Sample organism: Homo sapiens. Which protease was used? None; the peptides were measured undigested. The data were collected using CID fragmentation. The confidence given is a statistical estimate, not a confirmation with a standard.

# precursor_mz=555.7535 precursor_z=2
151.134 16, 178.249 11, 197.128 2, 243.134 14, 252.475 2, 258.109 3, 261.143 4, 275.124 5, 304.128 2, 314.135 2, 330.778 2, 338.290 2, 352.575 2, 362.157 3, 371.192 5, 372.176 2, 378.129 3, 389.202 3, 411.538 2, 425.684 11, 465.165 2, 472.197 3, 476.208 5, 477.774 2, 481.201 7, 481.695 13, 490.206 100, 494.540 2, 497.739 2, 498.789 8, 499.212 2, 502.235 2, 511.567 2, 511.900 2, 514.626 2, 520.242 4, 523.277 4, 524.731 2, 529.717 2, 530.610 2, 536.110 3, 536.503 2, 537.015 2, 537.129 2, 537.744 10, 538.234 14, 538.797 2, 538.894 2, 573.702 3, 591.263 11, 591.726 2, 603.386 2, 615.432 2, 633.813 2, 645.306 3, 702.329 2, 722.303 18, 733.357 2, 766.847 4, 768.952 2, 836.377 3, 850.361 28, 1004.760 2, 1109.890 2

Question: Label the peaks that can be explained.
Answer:
490.206	b8^2
850.361	b7
722.303	b6
243.134	y2-H2O
481.695	b8-NH3^2
425.684	b7^2
591.263	b5
481.201	b8-H2O^2
371.192	y3-H2O
275.124	b2
261.143	y2
520.242	y4
389.202	y3
258.109	int QE
836.377	y7
362.157	b3
502.235	y4-H2O
372.176	y3-NH3

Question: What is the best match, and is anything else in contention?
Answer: HHSTQMQEL
Estimated confidence: 99%

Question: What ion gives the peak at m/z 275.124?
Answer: m/z 275.124: b2, the first 2 residues (HH), charge 1+.

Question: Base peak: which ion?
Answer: Ion: b8^2. m/z: 490.206. Corresponds to the first 8 residues (HHSTQMQE), charge 2+.

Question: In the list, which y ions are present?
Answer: y2, y3, y4 and y7.